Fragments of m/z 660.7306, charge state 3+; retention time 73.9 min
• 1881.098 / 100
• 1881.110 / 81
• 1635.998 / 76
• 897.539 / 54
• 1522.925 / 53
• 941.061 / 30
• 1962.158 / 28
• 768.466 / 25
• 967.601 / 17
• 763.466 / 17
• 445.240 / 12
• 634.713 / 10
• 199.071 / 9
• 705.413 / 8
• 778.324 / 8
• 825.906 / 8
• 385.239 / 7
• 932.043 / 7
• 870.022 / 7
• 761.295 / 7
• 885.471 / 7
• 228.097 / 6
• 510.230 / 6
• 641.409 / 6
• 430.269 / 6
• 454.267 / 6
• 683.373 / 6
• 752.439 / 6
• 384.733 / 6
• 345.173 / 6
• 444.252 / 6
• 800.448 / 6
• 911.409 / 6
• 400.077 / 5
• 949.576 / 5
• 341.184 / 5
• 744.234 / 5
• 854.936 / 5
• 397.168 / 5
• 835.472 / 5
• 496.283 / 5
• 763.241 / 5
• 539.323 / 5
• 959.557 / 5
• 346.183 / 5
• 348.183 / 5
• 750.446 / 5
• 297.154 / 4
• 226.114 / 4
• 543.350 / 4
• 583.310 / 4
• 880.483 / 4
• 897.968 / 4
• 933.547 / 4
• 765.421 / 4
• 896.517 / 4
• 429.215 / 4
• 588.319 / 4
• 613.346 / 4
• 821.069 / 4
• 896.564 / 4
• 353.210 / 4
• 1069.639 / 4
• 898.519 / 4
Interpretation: VSGTILEVTLAKPILPNSK - 0.99
Intensity explained: 50%
Precursor neutral mass: 1979.170 Da
Order taken from the database: G3-T4, E7-L10, P13-L15, N17-K19
Fragment matches: y3 348.183, y4 445.240, y7 768.466, y7²⁺ 384.733, y8 896.564, y9 967.601, y13²⁺ 705.413, y14 1522.925, y15 1635.998, y17²⁺ 897.539, y18 1881.110, y18²⁺ 941.061, b4 345.173, y7-H2O 750.446, y9-H2O 949.576, y18-H2O²⁺ 932.043

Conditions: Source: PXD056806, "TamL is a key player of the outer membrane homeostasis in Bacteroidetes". The sample originates from Flavobacterium johnsoniae. Conditions of this sample: medium: CYE medium. For digestion, trypsin was used. Acquisition was done on timsTOF Pro.